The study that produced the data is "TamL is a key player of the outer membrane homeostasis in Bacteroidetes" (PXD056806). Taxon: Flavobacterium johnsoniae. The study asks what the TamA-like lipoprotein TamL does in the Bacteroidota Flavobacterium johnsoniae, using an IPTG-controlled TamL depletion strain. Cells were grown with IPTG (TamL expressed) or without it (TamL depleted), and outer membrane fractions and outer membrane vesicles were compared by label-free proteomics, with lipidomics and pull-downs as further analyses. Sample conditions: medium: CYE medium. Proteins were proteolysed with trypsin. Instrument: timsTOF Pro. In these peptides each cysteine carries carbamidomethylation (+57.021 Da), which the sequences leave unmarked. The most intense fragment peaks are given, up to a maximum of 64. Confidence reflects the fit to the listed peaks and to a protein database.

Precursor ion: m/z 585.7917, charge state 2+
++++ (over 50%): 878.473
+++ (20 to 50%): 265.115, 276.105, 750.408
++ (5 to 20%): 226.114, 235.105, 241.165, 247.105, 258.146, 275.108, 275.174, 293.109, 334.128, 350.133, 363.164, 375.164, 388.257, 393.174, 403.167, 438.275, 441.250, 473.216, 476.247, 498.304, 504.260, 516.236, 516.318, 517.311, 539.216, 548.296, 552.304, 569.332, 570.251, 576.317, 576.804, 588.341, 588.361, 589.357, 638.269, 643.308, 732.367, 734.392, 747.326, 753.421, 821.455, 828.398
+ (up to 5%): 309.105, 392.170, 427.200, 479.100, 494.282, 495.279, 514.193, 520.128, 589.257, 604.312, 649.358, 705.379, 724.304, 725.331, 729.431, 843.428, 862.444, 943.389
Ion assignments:
258.146,y2-NH3
265.115,a2
275.174,y2
293.109,b2
350.133,b3
388.257,y3
403.167,b4-H2O
441.250,int(AQLQ)
476.247,int(YAQL)
498.304,y4-H2O
516.318,y4
750.408,y6
821.455,y7
878.473,y8
ID: EYGAYAQLQK
Probability correct: 99%
Runners-up: none
Theoretical neutral mass: 1169.5717 Da | Error: -2.4 ppm | Matched intensity: 45% | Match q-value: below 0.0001 | Protein's organism: Flavobacterium johnsoniae | Neutral mass: 1169.569 Da | Residues whose order the peaks leave open: E1-Y2, Y5-A6, Q9-K10